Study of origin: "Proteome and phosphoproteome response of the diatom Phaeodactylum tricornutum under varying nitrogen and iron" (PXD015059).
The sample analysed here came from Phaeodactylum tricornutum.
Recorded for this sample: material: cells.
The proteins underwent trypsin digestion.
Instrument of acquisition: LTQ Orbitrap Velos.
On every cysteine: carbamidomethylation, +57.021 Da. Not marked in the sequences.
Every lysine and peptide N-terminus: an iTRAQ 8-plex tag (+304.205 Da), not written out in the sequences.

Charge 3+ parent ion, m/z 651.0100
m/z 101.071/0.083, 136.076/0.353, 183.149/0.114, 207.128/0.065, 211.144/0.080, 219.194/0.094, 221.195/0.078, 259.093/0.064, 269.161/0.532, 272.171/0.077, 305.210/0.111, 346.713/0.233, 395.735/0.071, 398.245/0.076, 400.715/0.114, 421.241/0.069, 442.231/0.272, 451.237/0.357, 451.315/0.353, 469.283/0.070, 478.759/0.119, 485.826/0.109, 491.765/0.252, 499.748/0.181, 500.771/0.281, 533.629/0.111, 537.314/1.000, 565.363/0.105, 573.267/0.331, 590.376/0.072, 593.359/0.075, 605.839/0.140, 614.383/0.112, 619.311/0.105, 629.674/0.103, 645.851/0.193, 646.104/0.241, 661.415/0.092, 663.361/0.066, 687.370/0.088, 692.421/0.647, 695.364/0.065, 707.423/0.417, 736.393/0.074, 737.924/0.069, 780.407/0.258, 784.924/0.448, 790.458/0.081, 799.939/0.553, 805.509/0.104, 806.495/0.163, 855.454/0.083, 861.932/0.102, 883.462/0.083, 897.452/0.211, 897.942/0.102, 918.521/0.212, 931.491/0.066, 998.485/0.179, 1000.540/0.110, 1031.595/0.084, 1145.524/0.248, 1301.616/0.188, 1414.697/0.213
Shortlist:
1. M[+15.9949]LGNFDM[+15.9949]VGIPPAPR - 99%
Mods: oxidation on M1 and oxidation on M7
Molecular formula: C79[13C]7H139N22[15N]O24S2
Theoretical neutral mass: 1950.0010 Da
Precursor mass error: +3.7 ppm
Intensity explained: 29%
Cleavages seen: 8 of 14
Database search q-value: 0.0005
Organism: Phaeodactylum tricornutum
Order not fixed by the main ion series: M1-N4, P11-A13, P14-R15
Peak annotations: 272.171 y2, 537.314 y5, 269.161 y5++, 707.423 y7, 806.495 y8, 736.393 b4, 883.462 b5, 998.485 b6, 1145.524 b7, 1301.616 b9, 1414.697 b10, 629.674 prec-CH4SO+++, 305.210 tag ion